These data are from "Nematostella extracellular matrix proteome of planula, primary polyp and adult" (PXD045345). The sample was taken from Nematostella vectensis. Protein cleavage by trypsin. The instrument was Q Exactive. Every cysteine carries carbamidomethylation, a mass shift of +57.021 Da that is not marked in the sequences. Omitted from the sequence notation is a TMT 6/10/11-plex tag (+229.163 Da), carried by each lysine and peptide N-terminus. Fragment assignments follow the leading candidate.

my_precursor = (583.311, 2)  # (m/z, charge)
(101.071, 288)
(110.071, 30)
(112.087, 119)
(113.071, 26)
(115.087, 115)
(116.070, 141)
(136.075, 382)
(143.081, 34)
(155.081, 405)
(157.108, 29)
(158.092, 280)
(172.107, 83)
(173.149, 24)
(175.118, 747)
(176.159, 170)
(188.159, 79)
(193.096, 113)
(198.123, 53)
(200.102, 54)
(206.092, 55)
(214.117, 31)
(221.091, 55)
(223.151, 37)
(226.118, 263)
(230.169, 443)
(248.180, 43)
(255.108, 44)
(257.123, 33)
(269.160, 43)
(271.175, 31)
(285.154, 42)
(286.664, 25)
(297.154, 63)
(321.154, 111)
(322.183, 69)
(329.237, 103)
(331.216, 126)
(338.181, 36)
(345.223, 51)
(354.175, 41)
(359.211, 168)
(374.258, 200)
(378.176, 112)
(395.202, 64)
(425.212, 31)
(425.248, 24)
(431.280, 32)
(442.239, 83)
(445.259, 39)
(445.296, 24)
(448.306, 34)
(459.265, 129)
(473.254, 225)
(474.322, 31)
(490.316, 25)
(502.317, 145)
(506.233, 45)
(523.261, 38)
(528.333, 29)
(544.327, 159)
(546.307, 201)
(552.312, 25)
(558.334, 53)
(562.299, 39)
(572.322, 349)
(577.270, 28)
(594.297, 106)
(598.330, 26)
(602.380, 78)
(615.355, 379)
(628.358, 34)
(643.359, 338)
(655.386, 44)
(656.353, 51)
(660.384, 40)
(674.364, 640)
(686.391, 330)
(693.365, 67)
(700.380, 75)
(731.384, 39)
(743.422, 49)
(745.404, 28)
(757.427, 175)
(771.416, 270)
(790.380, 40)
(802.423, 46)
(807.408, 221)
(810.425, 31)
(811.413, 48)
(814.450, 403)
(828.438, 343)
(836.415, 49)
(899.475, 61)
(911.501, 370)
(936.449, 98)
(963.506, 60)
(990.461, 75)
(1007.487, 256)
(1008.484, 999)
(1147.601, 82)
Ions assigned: y1 +R = 175.118; y2 +Y = 338.181; y3 +G = 395.202; y4 +Q = 523.261; y5 +A = 594.297; y6 +V = 693.365; y7 +N = 807.408; b1 +E = 359.211; b2 +N = 473.254; b3 +V = 572.322; b4 +A = 643.359; b5 +Q = 771.416; b6 +G = 828.438; y1-H2O = 157.108; y1-NH3 = 158.092; y2-NH3 = 321.154; y3-NH3 = 378.176; y4-NH3 = 506.233; y5-NH3 = 577.270; y7-NH3 = 790.380; b6-H2O = 810.425; b6-NH3 = 811.413; a1 = 331.216; a2 = 445.259; a3 = 544.327; a5 = 743.422; AQG internal = 257.123; NVA internal = 285.154; Q immonium = 101.071; R-NH3 immonium = 112.087; Y immonium = 136.075; whole tag = 230.169
Leading candidate: ENVAQGYR, 99%
Chemical formula: C47[13C]4H81N14[15N]O16
Monoisotopic mass: 1164.6090 Da
Explained intensity: 41%
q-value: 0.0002
Source protein: Ku domain-containing protein (NEMVEDRAFT_v1g245417, A7SI21)
Residues: 108-115
Order not shown by the fragments: none